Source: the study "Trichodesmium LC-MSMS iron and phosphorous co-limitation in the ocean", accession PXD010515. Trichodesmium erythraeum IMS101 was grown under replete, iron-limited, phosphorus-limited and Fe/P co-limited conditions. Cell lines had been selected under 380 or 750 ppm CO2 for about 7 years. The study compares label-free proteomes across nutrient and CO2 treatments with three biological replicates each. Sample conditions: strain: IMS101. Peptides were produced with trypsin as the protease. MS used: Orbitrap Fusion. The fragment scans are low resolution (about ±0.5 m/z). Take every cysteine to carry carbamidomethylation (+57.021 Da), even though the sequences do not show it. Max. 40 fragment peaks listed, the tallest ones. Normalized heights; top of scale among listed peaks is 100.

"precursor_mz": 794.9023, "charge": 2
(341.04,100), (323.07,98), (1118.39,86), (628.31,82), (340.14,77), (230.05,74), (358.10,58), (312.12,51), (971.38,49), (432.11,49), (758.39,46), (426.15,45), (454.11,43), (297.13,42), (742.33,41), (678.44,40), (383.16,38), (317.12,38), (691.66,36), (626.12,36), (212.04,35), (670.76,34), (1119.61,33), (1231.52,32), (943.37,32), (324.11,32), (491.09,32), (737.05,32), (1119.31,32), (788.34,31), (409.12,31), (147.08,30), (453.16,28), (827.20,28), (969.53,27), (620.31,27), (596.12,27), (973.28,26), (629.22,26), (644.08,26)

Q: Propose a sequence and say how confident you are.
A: QTQIFNDNPVDVAK 99%

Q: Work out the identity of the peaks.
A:
147.08,y1
317.12,y3
432.11,y4
628.31,y6
742.33,y7
971.38,y9
1118.39,y10
1231.52,y11
230.05,b2
358.10,b3
212.04,b2-H2O
340.14,b3-H2O
341.04,b3-NH3
453.16,b4-H2O
454.11,b4-NH3
943.37,b8-H2O
629.22,y6 iso1
1119.31,y10 iso1

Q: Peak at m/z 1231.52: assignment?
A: Ion: y11. m/z: 1231.52. Corresponds to the last 11 residues (IFNDNPVDVAK), charge 1+.